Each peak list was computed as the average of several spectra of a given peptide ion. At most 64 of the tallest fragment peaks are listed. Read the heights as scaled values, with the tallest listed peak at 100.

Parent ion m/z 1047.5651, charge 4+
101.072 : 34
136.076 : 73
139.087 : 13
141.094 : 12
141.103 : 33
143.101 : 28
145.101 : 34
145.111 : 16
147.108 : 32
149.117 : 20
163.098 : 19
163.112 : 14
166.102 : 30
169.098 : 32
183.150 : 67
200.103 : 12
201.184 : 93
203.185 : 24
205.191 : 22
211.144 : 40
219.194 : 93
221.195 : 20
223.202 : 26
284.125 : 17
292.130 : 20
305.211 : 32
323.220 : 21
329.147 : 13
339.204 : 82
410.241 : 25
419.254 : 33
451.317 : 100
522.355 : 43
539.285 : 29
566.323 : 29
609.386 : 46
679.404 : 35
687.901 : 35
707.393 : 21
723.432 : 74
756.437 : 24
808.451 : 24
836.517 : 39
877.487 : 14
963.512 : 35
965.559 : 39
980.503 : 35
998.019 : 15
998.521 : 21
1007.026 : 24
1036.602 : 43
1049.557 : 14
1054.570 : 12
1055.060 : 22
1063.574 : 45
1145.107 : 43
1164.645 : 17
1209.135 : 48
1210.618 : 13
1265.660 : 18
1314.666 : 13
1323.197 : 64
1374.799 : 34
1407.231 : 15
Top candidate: (itraq8)-NFIEGDK(itraq8)VNQGDSLYQIDPAPLQAELNSAK(itraq8)
Match confidence: confident
Chemical formula: C164[13C]21H296N47[15N]3O59
From protein: Multidrug resistance protein MdtE (mdtE, P37636)
Location: 76-105
Taxon: Escherichia coli
Stretches of unproven order: G5-D6, K7-V8, N9-Q10, G11-D12, P19-A20, P21-L22
Identified fragments: immonium Q = 101.072; immonium Y = 136.076; internal PA-CO = 141.103; internal PA = 169.098; internal PL-CO = 183.150; internal QA = 200.103; internal PL = 211.144; internal DPA = 284.125; internal YQ = 292.130; cleaved tag = 305.211; internal QAE = 329.147; internal PLQ = 339.204; y5-NH3(2+) = 410.241; b1 = 419.254; y1 = 451.317; y2 = 522.355; internal PLQAE = 539.285; b2 = 566.323; y3 = 609.386; b3 = 679.404; y10(2+) = 687.901; y4 = 723.432; b8(2+) = 756.437; b4 = 808.451; y5 = 836.517; b10(2+) = 877.487; b12(2+) = 963.512; y6 = 965.559; b6 = 980.503; b13-H2O(2+) = 998.019; b13-NH3(2+) = 998.521; b13(2+) = 1007.026; y7 = 1036.602; b14-H2O(2+) = 1054.570; b14-NH3(2+) = 1055.060; b14(2+) = 1063.574; b15(2+) = 1145.107; y8 = 1164.645; b16(2+) = 1209.135; b17(2+) = 1265.660; b18-NH3(2+) = 1314.666; b18(2+) = 1323.197; y10 = 1374.799; b20(2+) = 1407.231

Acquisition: Origin (species): Escherichia coli. Fragmentation method: HCD.